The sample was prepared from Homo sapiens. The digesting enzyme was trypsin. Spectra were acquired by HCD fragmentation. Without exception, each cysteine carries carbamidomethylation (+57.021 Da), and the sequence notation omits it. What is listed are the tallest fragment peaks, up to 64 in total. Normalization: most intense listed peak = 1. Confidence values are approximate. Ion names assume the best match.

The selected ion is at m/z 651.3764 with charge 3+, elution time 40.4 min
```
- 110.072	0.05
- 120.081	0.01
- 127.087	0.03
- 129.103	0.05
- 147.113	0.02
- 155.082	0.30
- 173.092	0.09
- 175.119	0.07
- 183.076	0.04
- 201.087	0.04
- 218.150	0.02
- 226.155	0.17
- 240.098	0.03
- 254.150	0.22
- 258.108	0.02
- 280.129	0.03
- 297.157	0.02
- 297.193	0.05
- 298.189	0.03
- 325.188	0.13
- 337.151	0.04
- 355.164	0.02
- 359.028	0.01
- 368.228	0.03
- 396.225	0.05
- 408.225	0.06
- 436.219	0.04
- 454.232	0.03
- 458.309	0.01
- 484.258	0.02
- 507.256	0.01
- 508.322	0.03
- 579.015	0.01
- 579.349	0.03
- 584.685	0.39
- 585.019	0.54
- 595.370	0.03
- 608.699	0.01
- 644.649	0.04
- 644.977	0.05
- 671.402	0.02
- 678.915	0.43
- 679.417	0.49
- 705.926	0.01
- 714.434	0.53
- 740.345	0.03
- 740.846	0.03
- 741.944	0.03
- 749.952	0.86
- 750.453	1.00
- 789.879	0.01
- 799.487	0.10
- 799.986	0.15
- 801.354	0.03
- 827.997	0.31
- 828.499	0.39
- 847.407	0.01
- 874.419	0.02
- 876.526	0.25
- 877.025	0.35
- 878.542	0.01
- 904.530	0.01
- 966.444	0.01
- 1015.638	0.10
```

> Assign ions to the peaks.
110.072 is imm(H); 173.092 is a2; 175.119 is y1; 183.076 is b2-18; 201.087 is b2; 254.150 is int PGV; 280.129 is b3-18; 298.189 is y5^2; 325.188 is int APGV; 337.151 is b4-18; 355.164 is b4; 396.225 is int PGVAA; 436.219 is b5-18; 454.232 is b5; 458.309 is y4; 507.256 is b6-18; 508.322 is y9^2; 584.685 is y18^3; 585.019 is y18^3 iso1; 595.370 is y5; 678.915 is y13^2; 679.417 is y13^2 iso1; 705.926 is y14-17^2; 714.434 is y14^2; 749.952 is y15^2; 750.453 is y15^2 iso1; 799.487 is y16^2; 799.986 is y16^2 iso1; 827.997 is y17^2; 828.499 is y17^2 iso1; 876.526 is y18^2; 877.025 is y18^2 iso1; 1015.638 is y9

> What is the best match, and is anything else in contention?
1. EAPGVAAGGARPPLLHVAIR - 99%